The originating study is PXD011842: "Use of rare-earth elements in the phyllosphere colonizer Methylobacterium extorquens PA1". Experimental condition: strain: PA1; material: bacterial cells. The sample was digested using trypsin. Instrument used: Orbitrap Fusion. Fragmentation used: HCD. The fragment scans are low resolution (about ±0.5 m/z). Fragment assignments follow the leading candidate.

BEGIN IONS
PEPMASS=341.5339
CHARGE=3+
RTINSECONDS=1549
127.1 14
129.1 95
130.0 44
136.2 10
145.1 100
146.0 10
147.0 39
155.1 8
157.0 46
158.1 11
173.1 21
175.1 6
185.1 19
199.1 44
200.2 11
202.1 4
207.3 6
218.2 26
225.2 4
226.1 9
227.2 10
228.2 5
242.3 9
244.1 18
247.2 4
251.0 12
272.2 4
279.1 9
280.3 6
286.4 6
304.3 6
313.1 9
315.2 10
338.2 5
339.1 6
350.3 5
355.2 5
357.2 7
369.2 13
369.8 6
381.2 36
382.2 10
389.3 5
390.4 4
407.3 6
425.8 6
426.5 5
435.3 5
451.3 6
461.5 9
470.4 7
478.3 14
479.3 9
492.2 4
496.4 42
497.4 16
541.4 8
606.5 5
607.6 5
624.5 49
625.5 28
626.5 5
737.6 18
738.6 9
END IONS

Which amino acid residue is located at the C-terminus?
That is lysine (K).

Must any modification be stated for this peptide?
Negative.

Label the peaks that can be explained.
y1+ (147.0), y2+ (218.2), y3+ (381.2), y4+ (496.4), y5+ (624.5), y6+ (737.6), y6++ (369.2), y7++ (425.8), y8++ (461.5), b2+ (173.1), b3+ (286.4), y1-H2O+ (129.1), b2-H2O+ (155.1), a2+ (145.1), y5++ or b6-H2O++ (313.1), imm. Y (136.2), y3+ M+1 (382.2), y4+ M+1 (497.4), y6+ M+1 (738.6)

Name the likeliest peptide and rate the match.
TALIKDYAK, 99%

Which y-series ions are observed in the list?
y1, y2, y3, y4, y5, y6, y7 and y8.

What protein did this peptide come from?
Small ribosomal subunit protein uS15 (rpsO, A9W8P9), residues 9 to 17.